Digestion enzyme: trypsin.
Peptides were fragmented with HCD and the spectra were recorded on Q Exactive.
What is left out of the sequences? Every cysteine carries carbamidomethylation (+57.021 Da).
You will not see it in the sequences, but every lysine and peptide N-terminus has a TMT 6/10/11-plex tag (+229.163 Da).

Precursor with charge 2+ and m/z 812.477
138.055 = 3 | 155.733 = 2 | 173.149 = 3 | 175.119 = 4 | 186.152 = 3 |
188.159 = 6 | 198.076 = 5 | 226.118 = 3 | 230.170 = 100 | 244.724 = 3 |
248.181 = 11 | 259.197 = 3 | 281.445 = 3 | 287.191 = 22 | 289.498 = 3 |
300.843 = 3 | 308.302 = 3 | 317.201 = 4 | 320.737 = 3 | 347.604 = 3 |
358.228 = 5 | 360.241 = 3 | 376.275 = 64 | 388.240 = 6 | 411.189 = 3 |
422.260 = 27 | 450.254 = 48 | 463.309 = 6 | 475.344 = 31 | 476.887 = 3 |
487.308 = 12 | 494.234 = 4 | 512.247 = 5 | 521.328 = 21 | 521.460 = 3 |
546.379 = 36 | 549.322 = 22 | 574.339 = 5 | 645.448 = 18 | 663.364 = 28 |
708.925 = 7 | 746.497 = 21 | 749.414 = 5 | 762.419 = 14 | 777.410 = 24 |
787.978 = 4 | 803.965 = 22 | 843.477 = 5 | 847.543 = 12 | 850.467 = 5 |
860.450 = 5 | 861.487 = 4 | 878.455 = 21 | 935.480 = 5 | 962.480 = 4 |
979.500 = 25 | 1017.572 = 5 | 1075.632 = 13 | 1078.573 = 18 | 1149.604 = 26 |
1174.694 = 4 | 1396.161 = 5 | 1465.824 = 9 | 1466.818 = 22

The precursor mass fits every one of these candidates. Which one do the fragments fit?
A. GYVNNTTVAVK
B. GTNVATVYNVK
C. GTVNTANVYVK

GYVNNTTVAVK (A).

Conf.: 0.99
Ion assignments:
- intact tag, 230.170
- a1, 259.197
- b1, 287.191
- y1, 376.275
- a2, 422.260
- b2, 450.254
- y2, 475.344
- a3, 521.328
- y3, 546.379
- b3, 549.322
- y4, 645.448
- b4, 663.364
- y5, 746.497
- a5, 749.414
- b5, 777.410
- parent-17^2, 803.965
- y6, 847.543
- b6-18, 860.450
- b6, 878.455
- b7-17, 962.480
- b7, 979.500
- y8, 1075.632
- b8, 1078.573
- b9, 1149.604
- y9, 1174.694